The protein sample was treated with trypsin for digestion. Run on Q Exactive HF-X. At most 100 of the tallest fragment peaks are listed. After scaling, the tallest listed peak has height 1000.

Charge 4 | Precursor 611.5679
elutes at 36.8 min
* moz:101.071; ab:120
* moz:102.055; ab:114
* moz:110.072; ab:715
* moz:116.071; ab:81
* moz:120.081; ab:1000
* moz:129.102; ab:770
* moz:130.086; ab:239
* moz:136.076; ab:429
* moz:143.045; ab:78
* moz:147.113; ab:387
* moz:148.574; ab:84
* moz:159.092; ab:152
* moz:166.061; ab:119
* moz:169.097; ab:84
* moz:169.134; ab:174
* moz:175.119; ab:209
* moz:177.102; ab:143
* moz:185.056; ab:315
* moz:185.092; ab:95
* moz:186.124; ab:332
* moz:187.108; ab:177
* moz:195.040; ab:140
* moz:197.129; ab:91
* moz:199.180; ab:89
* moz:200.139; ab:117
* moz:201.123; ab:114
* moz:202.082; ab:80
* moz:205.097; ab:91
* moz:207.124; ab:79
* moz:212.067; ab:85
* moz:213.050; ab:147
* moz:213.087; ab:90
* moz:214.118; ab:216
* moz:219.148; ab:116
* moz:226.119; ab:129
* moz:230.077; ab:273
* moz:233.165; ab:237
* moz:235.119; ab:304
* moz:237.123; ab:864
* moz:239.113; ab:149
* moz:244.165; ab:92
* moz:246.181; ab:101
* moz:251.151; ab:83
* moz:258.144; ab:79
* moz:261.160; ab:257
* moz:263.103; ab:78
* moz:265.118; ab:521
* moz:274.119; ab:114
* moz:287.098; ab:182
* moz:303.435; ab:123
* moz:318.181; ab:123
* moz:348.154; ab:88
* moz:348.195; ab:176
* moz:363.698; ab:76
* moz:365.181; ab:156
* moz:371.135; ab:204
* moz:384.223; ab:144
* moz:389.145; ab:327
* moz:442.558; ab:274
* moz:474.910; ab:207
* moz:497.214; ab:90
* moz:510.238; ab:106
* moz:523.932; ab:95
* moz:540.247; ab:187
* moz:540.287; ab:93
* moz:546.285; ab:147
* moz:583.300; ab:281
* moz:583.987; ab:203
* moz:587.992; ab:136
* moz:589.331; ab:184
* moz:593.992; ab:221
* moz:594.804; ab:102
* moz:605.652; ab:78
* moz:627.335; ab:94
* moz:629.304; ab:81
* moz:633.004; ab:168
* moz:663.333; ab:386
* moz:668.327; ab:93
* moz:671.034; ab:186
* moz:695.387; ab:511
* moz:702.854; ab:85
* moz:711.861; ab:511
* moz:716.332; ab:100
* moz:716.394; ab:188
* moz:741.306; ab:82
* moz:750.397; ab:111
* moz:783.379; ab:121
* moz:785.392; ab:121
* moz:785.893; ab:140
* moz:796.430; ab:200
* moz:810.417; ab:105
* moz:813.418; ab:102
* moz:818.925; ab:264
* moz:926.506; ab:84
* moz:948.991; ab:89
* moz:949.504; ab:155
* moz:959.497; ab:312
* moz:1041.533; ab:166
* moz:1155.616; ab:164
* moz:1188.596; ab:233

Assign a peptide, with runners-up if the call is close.
  DNGFLFIHTDKPVYTPHQSVK | 0.99

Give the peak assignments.
120.08 = imm F, 129.10 = y1-H2O, 110.07 = imm H, 695.39 = y6, 136.08 = imm Y, 147.11 = y1, 959.50 = y8, 230.08 = b2, 818.93 = y14++, 130.09 = y1-NH3, 583.99 = y15+++, 796.43 = y7, 287.10 = b3, 348.20 = y6++, 633.00 = y16+++, 1041.53 = y9-NH3, 1155.62 = y10, 546.29 = y14+++, 213.05 = b2-NH3, 318.18 = internal-GFL, 101.07 = imm Q, 750.40 = y13++, 810.42 = y14-NH3++, 246.18 = y2, 212.07 = b2-H2O, 202.08 = a2